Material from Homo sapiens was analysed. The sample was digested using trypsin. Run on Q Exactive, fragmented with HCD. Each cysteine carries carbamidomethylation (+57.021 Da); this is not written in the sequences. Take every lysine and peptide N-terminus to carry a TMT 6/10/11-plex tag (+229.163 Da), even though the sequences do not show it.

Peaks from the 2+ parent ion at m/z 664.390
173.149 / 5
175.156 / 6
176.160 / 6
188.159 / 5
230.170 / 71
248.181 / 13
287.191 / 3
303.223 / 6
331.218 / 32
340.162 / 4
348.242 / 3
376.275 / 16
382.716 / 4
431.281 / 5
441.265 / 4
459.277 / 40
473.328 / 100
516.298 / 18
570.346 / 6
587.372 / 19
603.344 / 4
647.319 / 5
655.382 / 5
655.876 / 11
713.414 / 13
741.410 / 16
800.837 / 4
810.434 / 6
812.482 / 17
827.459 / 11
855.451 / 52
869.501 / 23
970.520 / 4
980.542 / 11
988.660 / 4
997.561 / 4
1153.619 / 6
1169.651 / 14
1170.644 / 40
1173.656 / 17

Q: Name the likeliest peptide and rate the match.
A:
1) TQGPQNPK (99%)

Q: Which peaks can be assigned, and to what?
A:
- y(2), 473.328
- whole tag, 230.170
- b(6), 855.451
- b(2), 459.277
- b(1), 331.218
- y(6), 869.501
- y(3), 587.372
- b(3), 516.298
- y(5), 812.482
- y(1), 376.275
- b(5), 741.410
- a(5), 713.414
- y(7)-NH3, 980.542
- a(6), 827.459
- precursor-NH3^2, 655.876
- a(1), 303.223
- y(3)-NH3, 570.346
- a(2), 431.281
- precursor-H2O^2, 655.382
- b(2)-H2O, 441.265
- y(7), 997.561
- internal-PQN, 340.162

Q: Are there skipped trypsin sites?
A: Count: 0.